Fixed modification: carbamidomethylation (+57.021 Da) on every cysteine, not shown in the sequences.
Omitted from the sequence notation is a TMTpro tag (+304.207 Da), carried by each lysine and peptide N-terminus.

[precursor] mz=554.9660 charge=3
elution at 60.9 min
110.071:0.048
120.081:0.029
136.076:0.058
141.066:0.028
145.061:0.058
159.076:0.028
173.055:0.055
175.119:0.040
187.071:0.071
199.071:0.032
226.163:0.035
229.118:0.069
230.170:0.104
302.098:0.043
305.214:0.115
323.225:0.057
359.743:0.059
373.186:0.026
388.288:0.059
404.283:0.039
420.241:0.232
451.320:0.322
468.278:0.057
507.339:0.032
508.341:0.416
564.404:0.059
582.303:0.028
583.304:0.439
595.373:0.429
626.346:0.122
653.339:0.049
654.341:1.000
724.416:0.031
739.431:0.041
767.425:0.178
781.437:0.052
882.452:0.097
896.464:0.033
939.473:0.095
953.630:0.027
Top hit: DYALDGESGK (secure)
Elemental formula: C60[13C]14H117N13[15N]4O25
Monoisotopic mass: 1661.8758 Da
Precursor mass error: +0.2 ppm
Explained intensity: 84%
Protein's organism: Mus musculus
Measured neutral mass: 1661.876 Da
Annotated peaks:
136.08,Imm-Y
145.06,internal SG
159.08,internal GE-CO
173.06,internal DG
187.07,internal GE
226.16,y1 2+
229.12,internal LD
302.10,internal DGE
305.21,tag ion
420.24,b1
451.32,y1
508.34,y2
583.30,b2
595.37,y3
626.35,a3
654.34,b3
724.42,y4
739.43,a4
767.43,b4
781.44,y5
882.45,b5
896.46,y6
939.47,b6

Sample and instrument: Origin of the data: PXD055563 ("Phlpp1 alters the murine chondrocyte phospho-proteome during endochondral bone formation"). This one is from Mus musculus. Recorded for this sample: material: chondrocytes; extract: total protein (unenriched); fraction: 06. Peptides were generated by digestion with trypsin. Spectra from Orbitrap Fusion Lumos.